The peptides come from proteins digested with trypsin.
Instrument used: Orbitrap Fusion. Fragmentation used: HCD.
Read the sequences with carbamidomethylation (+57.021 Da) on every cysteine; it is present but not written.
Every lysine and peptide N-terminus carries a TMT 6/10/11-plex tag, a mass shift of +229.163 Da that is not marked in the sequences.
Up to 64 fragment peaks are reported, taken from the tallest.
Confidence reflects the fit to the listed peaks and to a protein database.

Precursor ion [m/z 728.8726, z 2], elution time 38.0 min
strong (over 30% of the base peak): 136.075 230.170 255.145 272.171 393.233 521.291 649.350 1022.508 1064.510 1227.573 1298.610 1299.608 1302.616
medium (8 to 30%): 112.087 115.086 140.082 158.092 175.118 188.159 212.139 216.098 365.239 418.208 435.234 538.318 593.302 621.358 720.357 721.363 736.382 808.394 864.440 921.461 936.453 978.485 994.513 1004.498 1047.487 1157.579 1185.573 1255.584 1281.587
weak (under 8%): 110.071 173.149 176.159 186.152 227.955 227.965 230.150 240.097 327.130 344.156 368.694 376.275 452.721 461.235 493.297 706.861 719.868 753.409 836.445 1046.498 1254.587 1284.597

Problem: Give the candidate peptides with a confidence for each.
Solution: YQQSQGTYPR (confidence 99%)

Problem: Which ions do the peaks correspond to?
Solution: 175.118 [y1], 272.171 [y2], 435.234 [y3], 593.302 [y5], 721.363 [y6], 808.394 [y7], 936.453 [y8], 1064.510 [y9], 393.233 [b1], 521.291 [b2], 649.350 [b3], 736.382 [b4], 864.440 [b5], 921.461 [b6], 1022.508 [b7], 1185.573 [b8], 158.092 [y1-NH3], 255.145 [y2-NH3], 418.208 [y3-NH3], 1046.498 [y9-H2O], 1047.487 [y9-NH3], 1004.498 [b7-H2O], 365.239 [a1], 493.297 [a2], 621.358 [a3], 836.445 [a5], 994.513 [a7], 1157.579 [a8], 719.868 [prec-H2O^2+], 720.357 [prec-NH3^2+], 216.098 [int. QS], 344.156 [int. QQS], 112.087 [Imm-R-NH3], 136.075 [Imm-Y], 230.170 [tag ion]

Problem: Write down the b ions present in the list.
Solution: b1, b2, b3, b4, b5, b6, b7 and b8.